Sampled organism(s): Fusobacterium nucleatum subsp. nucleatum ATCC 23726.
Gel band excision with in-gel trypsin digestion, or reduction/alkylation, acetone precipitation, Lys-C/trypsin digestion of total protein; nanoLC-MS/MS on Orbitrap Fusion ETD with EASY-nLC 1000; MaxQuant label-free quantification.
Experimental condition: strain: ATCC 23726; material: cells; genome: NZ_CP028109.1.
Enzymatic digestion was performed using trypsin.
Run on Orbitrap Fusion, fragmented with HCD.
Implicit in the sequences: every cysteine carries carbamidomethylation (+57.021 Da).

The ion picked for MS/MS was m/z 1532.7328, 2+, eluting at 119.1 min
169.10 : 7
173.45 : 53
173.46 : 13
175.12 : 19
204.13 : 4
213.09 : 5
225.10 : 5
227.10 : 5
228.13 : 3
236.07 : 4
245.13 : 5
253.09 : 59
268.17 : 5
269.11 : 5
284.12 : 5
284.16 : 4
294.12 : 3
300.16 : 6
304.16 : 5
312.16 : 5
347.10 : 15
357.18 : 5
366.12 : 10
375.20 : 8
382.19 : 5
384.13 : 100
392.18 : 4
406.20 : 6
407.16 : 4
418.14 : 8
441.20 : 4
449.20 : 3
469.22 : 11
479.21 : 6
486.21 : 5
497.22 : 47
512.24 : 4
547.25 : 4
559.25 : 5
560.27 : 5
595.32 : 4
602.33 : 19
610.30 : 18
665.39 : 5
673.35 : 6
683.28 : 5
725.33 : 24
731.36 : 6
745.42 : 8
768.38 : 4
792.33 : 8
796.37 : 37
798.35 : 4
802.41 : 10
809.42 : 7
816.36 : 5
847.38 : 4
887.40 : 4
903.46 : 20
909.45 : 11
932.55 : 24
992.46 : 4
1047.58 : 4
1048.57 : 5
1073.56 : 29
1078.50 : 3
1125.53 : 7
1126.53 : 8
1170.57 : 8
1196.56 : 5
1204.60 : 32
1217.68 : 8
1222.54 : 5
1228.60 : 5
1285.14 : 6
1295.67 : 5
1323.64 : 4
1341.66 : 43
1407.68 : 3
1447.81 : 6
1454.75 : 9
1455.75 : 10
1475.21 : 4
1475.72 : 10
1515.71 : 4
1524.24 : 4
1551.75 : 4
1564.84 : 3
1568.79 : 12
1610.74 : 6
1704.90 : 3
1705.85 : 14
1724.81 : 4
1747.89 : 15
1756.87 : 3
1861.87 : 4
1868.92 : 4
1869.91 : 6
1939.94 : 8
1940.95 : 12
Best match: DHMILDALTDAYHNIHMGITAENIAER (99%)
Modifications: none
Molecular formula: C131H206N38O43S2
Theoretical neutral mass: 3063.4542 Da
Intensity explained: 65%
Bond coverage: 22 of 26
Source protein: Acetyl-CoA C-acetyltransferase (atoB, D5RE94)
Location: 142-168
Protein's organism: Fusobacterium nucleatum
Observed mass: 3063.451 Da
Explained peaks: 175.12 = y1, 304.16 = y2, 375.20 = y3, 602.33 = y5, 731.36 = y6, 802.41 = y7, 903.46 = y8, 1073.56 = y10, 1204.60 = y11, 1341.66 = y12, 1454.75 = y13, 1568.79 = y14, 1705.85 = y15, 1868.92 = y16, 1939.94 = y17, 1170.57 = y21++, 253.09 = b2, 384.13 = b3, 497.22 = b4, 610.30 = b5, 725.33 = b6, 796.37 = b7, 909.45 = b8, 1125.53 = b10, 1196.56 = b11, 1610.74 = b14, 1323.64 = y12-H2O, 1551.75 = y14-NH3, 366.12 = b3-H2O, 479.21 = b4-H2O, 225.10 = a2, 469.22 = a4, 768.38 = a7, 228.13 = int(NI), 245.13 = int(MI), 269.11 = int(HM), 300.16 = int(LDA), 357.18 = int(ENI), 382.19 = int(HMI), 486.21 = int(AYHN), 1126.53 = b10 13C, 1455.75 = y13 13C, 1869.91 = y16 13C, 1940.95 = y17 13C